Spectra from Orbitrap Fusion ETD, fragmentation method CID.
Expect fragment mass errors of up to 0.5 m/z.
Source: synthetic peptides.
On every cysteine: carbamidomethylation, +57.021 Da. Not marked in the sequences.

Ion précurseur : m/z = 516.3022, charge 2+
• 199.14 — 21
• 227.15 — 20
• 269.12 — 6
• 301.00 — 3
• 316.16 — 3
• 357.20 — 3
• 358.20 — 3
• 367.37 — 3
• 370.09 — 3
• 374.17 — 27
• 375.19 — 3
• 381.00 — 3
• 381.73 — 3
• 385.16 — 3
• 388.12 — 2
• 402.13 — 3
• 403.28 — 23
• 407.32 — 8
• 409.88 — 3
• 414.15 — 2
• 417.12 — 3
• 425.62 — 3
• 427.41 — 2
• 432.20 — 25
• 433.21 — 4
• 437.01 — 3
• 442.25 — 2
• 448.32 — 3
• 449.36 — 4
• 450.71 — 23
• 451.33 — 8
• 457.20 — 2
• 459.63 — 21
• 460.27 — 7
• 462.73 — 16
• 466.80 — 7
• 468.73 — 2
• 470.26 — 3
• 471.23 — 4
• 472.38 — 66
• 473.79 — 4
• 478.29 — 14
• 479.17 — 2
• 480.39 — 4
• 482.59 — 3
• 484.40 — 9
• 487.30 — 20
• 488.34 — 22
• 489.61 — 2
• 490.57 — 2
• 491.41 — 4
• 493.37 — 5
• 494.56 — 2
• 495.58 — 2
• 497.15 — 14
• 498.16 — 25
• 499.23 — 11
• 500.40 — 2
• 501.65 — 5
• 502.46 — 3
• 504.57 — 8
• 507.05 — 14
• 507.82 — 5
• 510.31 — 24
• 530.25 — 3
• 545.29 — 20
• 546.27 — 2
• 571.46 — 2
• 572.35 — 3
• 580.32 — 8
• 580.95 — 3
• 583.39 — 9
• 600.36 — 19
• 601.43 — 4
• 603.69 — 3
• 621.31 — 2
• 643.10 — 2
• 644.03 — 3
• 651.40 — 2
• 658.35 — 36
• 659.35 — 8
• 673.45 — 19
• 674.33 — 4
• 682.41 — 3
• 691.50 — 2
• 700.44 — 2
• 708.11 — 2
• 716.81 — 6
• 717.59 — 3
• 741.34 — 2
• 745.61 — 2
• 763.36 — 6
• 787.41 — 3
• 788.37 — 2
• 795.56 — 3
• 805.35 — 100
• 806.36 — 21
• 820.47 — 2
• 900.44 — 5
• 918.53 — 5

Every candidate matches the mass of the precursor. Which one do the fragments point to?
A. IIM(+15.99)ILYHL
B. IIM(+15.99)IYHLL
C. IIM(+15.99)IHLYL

A

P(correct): 99%
Labelled peaks: 805.35 y6+, 658.35 y5+, 374.17 b3+, 432.20 y3+, 403.28 y6++, 199.14 a2+, 806.36 y6+ M+1, 487.30 b4+, 227.15 b2+, 545.29 y4+, 600.36 b5+, 659.35 y5+ M+1, 763.36 b6+, 269.12 y2+, 900.44 b7+, 918.53 y7+, 601.43 b5+ M+1, 433.21 y3+ M+1, 375.19 b3+ M+1, 546.27 y4+ M+1, 414.15 y3-H2O+